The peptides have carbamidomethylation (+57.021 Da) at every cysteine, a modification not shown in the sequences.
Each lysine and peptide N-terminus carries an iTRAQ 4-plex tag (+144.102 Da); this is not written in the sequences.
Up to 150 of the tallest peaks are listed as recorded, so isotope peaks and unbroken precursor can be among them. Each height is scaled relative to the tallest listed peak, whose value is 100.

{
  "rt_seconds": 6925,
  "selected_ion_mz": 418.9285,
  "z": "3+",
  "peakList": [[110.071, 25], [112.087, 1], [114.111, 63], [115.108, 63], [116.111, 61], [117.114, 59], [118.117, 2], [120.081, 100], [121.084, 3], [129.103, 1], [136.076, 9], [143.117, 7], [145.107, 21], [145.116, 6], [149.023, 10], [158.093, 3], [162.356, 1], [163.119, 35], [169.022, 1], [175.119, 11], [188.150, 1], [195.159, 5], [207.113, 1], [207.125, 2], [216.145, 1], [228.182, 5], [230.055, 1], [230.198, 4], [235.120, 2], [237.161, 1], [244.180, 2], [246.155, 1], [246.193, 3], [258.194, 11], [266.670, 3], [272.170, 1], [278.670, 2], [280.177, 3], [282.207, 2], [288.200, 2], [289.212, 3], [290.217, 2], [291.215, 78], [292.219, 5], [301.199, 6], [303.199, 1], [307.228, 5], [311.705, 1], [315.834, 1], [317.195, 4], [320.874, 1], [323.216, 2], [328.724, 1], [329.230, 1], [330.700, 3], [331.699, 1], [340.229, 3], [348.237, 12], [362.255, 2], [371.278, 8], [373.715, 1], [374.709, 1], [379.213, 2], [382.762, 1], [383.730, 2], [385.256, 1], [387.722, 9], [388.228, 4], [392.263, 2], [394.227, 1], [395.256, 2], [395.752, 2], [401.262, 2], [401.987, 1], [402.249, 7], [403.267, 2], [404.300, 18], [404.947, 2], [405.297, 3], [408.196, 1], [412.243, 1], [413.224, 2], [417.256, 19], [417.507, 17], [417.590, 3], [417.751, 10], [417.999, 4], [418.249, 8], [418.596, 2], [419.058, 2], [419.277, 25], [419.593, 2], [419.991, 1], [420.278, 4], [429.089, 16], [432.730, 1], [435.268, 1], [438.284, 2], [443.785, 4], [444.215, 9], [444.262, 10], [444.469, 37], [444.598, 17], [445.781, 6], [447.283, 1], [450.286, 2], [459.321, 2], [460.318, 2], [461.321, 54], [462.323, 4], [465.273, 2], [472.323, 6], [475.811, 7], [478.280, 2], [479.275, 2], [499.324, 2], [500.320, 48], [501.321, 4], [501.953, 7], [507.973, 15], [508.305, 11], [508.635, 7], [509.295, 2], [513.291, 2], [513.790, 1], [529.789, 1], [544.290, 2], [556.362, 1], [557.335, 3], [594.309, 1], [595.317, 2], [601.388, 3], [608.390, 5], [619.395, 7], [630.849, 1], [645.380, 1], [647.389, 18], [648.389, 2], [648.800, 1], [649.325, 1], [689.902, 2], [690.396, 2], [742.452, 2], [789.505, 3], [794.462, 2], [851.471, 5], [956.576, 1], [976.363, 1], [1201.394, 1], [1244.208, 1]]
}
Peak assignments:
y1: 291.215
y2: 404.300
y3: 461.321
y4: 608.390
b1: 258.194
b2: 371.278
b3: 500.320
b4: 647.389
b5: 794.462
a1: 230.198
a3: 472.323
a4: 619.395
imm F: 120.081
reporter: 114.111
reporter: 115.108
reporter: 116.111
reporter: 117.114
reporter iso1: 118.117
imm F iso1: 121.084
y1 iso1: 292.219
y3 iso1: 462.323
b3 iso1: 501.321
b4 iso1: 648.389
Hits:
1) ILEFFGLK, probability 0.99
Modifications: only the fixed ones; Precursor error: +0.7 ppm; Bond coverage: 7 of 7; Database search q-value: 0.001; Species: Homo sapiens; Measured neutral mass: 1253.764 Da

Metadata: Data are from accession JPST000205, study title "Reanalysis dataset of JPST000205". Organism of origin: Homo sapiens. Quantitative proteomics comparing a metastatic clone of the colorectal cancer cell line HCT116 with its non-metastatic parent clone. Samples were iTRAQ 4-plex labelled (metastatic: 116/117. Conditions of this sample: strain: HCT116; material: cells; health: colorectal cancer; itraq mix: metastatic clone (116, 117) vs non-metastatic parent clone (114, 115). Proteins were digested with trypsin. The instrument used was LTQ Orbitrap Velos.